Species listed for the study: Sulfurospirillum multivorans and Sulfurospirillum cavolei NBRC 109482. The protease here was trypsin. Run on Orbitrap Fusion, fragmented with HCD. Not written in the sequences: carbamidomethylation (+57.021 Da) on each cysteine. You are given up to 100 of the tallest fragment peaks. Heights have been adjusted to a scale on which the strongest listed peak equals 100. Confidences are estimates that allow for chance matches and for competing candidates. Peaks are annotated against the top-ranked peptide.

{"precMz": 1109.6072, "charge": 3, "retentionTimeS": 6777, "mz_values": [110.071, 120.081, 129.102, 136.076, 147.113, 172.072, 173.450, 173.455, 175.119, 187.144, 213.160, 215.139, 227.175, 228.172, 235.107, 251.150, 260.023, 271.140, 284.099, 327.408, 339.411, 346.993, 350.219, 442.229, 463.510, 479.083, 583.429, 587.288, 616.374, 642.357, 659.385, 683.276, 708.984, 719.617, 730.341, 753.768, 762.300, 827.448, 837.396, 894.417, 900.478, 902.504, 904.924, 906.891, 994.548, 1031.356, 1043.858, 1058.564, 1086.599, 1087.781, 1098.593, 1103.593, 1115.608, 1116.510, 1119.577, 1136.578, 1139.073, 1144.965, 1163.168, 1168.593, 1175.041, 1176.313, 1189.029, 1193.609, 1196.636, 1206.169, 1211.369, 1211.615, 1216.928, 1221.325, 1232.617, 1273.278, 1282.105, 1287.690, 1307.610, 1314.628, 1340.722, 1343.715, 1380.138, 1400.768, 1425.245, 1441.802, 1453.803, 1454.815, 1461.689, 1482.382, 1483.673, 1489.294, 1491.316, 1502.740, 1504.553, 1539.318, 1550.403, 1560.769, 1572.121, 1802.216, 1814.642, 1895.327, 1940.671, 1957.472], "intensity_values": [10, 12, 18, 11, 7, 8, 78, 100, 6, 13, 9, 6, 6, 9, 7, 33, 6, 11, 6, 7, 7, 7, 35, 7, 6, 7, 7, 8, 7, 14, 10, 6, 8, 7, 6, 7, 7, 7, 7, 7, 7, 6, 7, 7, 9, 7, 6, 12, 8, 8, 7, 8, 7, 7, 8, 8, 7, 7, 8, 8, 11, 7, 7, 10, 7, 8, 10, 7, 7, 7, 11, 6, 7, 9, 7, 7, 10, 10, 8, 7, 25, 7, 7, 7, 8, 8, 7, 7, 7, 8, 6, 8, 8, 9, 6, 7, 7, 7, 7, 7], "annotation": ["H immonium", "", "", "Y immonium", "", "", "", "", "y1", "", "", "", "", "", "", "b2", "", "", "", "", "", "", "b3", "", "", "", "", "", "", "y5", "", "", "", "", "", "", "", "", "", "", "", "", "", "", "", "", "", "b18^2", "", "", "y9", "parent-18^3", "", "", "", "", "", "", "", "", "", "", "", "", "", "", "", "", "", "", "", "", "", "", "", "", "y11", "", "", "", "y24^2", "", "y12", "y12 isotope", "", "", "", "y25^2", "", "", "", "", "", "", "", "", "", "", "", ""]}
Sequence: LHVKPYEEALASVLWHLEINQTLPQLER, 0.90
Explained intensity: 19%
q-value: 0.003
Source protein: Methyltransferase domain-containing protein (SMUL_0096, A0AA86AIX1)
Residues whose order the peaks leave open: L1-H2, P5-H16, N20-L23, P24-E27